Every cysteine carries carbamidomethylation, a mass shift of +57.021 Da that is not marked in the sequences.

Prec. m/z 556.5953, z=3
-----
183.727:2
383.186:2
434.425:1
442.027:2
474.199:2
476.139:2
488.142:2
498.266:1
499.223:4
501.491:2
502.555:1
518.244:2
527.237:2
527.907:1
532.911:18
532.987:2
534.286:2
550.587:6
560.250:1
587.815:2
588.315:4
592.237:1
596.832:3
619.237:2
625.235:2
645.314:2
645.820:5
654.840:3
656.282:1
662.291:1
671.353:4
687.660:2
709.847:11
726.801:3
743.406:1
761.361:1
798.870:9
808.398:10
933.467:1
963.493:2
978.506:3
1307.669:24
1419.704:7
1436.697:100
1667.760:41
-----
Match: ACEDTLGIHHGQTTK
Reliability: 99%
Mods: only the fixed ones
Molecular formula: C68H110N22O25S
Precursor error: -5.5 ppm
Matched intensity: 65%
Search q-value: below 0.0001
Organism: Periconia digitata
Fragment annotation: y5 at 534.29, y6 at 671.35, y7 at 808.40, y9 at 978.51, y11²⁺ at 596.83, y12 at 1307.67, y13 at 1436.70, y14²⁺ at 798.87, b4 at 476.14, b9²⁺ at 499.22, y11-H2O²⁺ at 587.82, y11-NH3²⁺ at 588.32, y12-NH3²⁺ at 645.82, y13-NH3 at 1419.70, y13-H2O²⁺ at 709.85, precursor-H2O³⁺ at 550.59

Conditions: Species: Periconia digitata. Recorded for this sample: strain: Y3 (CNCM I-4278); material: mycelium. Peptides were generated by digestion with trypsin. The instrument was timsTOF Pro.